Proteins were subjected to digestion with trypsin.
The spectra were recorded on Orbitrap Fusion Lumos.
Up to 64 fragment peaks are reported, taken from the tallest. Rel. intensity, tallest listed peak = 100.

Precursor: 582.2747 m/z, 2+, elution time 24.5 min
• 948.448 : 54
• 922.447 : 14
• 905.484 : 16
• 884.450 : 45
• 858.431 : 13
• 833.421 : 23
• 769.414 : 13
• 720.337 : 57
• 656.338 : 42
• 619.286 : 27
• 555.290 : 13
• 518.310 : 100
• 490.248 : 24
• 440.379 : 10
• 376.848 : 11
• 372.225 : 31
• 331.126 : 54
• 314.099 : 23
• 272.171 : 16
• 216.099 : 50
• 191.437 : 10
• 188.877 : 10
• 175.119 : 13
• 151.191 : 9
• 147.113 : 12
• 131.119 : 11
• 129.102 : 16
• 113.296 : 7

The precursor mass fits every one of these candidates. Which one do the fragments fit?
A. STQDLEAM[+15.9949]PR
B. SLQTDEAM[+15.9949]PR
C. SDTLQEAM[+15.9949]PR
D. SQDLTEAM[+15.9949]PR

The answer is SQDLTEAM[+15.9949]PR, option D.

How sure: 99%
What each peak is: 175.119: y1, 272.171: y2, 490.248: y4, 619.286: y5, 720.337: y6, 833.421: y7, 948.448: y8, 216.099: b2, 331.126: b3, 555.290: y5-CH4SO, 656.338: y6-CH4SO, 884.450: y8-CH4SO, 314.099: b3-NH3